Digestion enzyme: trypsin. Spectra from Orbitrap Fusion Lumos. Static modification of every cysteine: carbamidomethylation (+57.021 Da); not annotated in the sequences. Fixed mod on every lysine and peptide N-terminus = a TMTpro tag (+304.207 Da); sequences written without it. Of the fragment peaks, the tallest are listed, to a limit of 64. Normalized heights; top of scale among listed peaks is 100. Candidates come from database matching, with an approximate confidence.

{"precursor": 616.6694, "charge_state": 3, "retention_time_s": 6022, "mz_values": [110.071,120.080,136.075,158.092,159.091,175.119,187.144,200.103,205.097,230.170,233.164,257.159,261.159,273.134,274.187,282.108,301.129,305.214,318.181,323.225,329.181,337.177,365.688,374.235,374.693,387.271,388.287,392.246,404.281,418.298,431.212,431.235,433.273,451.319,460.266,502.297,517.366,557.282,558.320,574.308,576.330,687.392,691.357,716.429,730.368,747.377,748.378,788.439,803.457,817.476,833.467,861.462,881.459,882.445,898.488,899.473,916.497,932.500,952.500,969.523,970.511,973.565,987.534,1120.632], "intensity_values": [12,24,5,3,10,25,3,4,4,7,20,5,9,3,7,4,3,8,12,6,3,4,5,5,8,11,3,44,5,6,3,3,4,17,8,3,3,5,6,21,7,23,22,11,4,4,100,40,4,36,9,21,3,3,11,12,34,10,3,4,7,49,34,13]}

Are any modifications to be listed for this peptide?
The answer is yes: deamidation on N4.

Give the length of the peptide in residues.
A total of 14 residues.

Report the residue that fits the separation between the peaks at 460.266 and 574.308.
Between the peaks lies a gap of 114.042, matching asparagine (N), for which the residue mass is 114.043.

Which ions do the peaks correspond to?
158.092 -> y1-NH3+; 159.091 -> Imm-W; 175.119 -> y1+; 200.103 -> internal-AQ; 257.159 -> y2-NH3+; 273.134 -> internal-NW-CO; 274.187 -> y2+; 301.129 -> internal-NW; 305.214 -> whole tag; 329.181 -> internal-TLN; 392.246 -> b1+; 460.266 -> y3+; 557.282 -> y4-NH3+; 558.320 -> b3-H2O+; 574.308 -> y4+; 576.330 -> b3+; 687.392 -> y5+; 691.357 -> b4+; 730.368 -> b5-H2O+; 748.378 -> b5+; 788.439 -> y6+; 833.467 -> a6+; 861.462 -> b6+; 898.488 -> y7-H2O+; 899.473 -> y7-NH3+; 916.497 -> y7+; 932.500 -> b7+; 969.523 -> y8-H2O+; 970.511 -> y8-NH3+; 987.534 -> y8+

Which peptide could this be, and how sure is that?
SPSN(+0.98)GLAQTLNWVR
ID confidence: secure

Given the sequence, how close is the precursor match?
Calc. m/z 616.6693, error +0.1 ppm.